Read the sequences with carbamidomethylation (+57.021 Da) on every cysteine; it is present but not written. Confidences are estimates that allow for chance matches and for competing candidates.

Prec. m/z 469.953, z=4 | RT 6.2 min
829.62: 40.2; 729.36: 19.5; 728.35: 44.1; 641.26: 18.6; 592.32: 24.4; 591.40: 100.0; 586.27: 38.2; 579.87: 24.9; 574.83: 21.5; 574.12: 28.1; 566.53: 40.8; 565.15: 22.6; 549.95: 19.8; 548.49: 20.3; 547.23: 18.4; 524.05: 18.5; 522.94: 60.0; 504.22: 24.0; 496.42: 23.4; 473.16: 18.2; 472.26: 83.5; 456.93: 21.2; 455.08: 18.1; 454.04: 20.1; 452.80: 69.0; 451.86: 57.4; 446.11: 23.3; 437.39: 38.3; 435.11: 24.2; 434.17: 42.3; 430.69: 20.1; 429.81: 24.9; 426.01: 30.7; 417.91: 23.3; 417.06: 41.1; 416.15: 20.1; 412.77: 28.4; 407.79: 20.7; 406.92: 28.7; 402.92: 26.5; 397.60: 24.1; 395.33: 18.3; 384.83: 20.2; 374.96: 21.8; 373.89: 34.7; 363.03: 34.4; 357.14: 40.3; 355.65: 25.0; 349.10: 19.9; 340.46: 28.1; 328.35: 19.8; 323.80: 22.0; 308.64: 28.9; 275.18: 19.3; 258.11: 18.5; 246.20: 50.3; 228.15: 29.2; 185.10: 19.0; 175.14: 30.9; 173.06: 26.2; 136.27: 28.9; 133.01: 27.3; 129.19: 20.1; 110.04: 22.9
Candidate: RAEDNCSSQTHSEEAR
Probability correct: 0.99
Other possibilities: none in contention
Molecular formula: C70H113N27O32S
Theoretical neutral mass: 1875.7766 Da
Identified fragments: 110.04: imm H; 129.19: a1; 175.14: y1; 228.15: b2; 246.20: y2; 357.14: b3; 373.89: b6^2; 451.86: b8-18^2; 472.26: b4; 473.16: b4 13C; 504.22: y4; 522.94: y9^2; 566.53: y10^2; 586.27: b5; 591.40: y5; 592.32: y5 13C; 728.35: y6; 729.36: y6 13C

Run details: This one is from Toxoplasma gondii. enzyme=trypsin. Instrument used: Orbitrap Eclipse. Fragment masses are of low resolution, good to about 0.5 m/z.